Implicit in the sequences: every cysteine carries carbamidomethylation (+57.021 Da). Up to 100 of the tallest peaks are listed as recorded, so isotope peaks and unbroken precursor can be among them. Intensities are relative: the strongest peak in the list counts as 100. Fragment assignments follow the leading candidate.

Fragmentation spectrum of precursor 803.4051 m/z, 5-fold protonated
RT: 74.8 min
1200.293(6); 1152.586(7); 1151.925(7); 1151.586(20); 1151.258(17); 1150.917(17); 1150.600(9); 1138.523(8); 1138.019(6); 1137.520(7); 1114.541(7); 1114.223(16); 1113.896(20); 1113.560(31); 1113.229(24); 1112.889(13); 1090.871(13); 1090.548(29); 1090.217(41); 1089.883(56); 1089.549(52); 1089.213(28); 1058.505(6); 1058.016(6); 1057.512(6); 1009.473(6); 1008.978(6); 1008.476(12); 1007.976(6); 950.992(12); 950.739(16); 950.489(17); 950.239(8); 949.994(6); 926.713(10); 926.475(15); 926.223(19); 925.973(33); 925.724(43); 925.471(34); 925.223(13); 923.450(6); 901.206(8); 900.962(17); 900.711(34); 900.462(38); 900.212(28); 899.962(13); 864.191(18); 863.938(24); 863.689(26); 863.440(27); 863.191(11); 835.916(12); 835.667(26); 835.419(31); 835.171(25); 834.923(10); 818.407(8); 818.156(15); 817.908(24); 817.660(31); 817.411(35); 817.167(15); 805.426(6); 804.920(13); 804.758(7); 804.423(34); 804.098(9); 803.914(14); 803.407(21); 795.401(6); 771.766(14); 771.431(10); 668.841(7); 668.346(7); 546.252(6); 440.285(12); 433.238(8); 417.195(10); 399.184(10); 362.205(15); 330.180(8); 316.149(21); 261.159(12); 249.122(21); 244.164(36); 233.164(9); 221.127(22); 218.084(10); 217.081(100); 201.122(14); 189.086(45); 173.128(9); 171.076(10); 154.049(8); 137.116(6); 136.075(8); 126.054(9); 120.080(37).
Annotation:
120.08 → imm(F)
136.08 → imm(Y)
189.09 → a2+
217.08 → b2+
218.08 → b2+ 13C
244.16 → y2+
316.15 → b3+
362.21 → int. TFL
399.18 → b4-H2O+
417.20 → b4+
440.29 → y4+
546.25 → b5-H2O+
668.35 → y11++
771.43 → b14++
803.41 → precursor^5
950.49 → b17++
950.99 → b17++ 13C
1007.98 → y17++
1008.48 → y17++ 13C
1008.98 → y17++ 13C2
1009.47 → y17++ 13C3
1057.51 → y18++
1058.02 → y18++ 13C
1089.21 → y28+++
1089.55 → y28+++ 13C
1089.88 → y28+++ 13C2
1090.22 → y28+++ 13C3
1112.89 → y29+++
1113.23 → y29+++ 13C
1113.56 → y29+++ 13C2
1113.90 → y29+++ 13C3
1137.52 → y19++
1138.02 → y19++ 13C
1138.52 → y19++ 13C2
1150.60 → y30+++
Proposed sequence: SEVTFLAPVTRPDKVVCVGMNYVDHCKEQNVPVPK
Confidence: high
Mods: only the fixed ones
Source protein: Oxaloacetate tautomerase FAHD2A, mitochondrial (FAHD2A, Q96GK7)
Protein positions: 94-128
Protein's organism: Homo sapiens
Observed mass: 4011.989 Da

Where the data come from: The origin of the sample is Homo sapiens. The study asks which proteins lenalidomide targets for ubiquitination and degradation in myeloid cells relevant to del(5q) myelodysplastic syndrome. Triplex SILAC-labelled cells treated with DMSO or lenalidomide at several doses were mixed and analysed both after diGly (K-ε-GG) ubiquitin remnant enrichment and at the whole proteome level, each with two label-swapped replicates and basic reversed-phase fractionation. Sample conditions: extract: whole proteome; method: triplex SILAC (light/medium/heavy), basic reversed-phase fractionation, Q Exactive; silac mix: light lenalidomide 1 uM, medium lenalidomide 10 uM, heavy DMSO; fraction: 21. Proteolytic enzyme: trypsin. Ions fragmented via HCD.